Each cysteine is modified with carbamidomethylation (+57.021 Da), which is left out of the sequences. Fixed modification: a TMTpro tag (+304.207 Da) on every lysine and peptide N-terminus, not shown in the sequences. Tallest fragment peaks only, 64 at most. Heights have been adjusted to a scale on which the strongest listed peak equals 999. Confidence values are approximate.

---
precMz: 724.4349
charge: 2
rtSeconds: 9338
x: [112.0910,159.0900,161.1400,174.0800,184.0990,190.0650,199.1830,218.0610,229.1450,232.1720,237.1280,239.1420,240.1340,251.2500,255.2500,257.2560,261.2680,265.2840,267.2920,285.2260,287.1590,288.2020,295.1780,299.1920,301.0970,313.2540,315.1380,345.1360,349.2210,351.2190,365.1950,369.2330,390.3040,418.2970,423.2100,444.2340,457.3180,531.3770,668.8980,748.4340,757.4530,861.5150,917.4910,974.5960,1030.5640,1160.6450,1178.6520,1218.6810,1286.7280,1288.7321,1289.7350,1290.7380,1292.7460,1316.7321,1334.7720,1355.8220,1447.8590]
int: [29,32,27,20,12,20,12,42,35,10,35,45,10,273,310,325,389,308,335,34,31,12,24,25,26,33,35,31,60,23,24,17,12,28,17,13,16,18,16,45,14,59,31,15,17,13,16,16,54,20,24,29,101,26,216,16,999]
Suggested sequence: LLCGLLADRL (prob. 0.90)
Elemental formula: C58[13C]7H115N15[15N]2O17S | Bond coverage: 7 of 9 | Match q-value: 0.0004 | Taxon: Cricetulus griseus | Order not shown by the fragments: A7-D8, R9-L10
Peak assignments: y2 (288.20), a1 (390.30), b1 (418.30), b2 (531.38), b4 (748.43), y7 (757.45), b5 (861.52), y8 (917.49), b6 (974.60), y9 (1030.56), b8 (1160.65), p (1447.86)

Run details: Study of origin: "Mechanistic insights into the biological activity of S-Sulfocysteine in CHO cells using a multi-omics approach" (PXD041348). Biological source: Cricetulus griseus. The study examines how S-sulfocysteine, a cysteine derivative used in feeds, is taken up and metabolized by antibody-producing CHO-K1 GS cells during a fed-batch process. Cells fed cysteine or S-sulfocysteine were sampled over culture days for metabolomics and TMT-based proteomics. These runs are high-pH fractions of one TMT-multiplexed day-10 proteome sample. Cell pellets lysed in RIPA, reduced/alkylated, on-bead trypsin digestion (KingFisher), TMTpro 16plex labeling, mixed, high-pH reversed-phase fractionation; nanoLC on Aurora C18 column with timsTOF Pro in DDA-PASEF positive mode. Conditions of this sample: run type: fraction series; strain: CHO-K1 GS; material: cells; extract: tryptic peptides, high pH reversed-phase fraction; fraction: fraction 4. Proteins were proteolysed with trypsin. Data were collected on timsTOF Pro.